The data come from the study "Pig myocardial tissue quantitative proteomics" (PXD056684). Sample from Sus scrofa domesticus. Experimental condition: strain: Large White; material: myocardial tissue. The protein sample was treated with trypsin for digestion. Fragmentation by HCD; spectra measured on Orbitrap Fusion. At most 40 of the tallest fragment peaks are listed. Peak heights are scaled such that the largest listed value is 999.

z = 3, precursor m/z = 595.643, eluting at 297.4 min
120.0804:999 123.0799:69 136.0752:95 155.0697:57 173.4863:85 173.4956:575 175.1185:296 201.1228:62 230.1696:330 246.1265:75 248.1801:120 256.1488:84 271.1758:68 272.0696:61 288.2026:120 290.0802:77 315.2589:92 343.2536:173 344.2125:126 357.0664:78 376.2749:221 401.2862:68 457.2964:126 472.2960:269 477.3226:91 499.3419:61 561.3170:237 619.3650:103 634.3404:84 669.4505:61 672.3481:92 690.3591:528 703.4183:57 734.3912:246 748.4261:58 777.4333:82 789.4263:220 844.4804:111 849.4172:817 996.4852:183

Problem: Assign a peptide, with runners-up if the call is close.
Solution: {"[TMT6plex]-IEFDDFVEC[Carbamidomethyl]LLR": 0.99}

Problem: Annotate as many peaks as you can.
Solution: 120.0804 -> imm(F), 175.1185 -> y1, 230.1696 -> tag ion, 271.1758 -> y2-NH3, 272.0696 -> internal-EC[Carbamidomethyl]-H2O, 288.2026 -> y2, 290.0802 -> internal-EC[Carbamidomethyl], 315.2589 -> a1, 343.2536 -> b1, 401.2862 -> y3, 472.2960 -> b2, 561.3170 -> y4, 619.3650 -> b3, 672.3481 -> y5-H2O, 690.3591 -> y5, 734.3912 -> b4, 789.4263 -> y6, 849.4172 -> b5, 996.4852 -> b6

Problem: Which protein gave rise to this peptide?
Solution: NADH dehydrogenase [ubiquinone] iron-sulfur protein 5 (NDUFS5, A0A4X1VX77), residues 58 to 69.

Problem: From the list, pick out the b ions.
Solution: b1, b2, b3, b4, b5 and b6.

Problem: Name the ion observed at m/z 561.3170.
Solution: m/z 561.3170 is labelled y4, which refers to the last 4 residues (CLLR), charge 1+.

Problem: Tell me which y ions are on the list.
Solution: y1, y2, y3, y4, y5 and y6.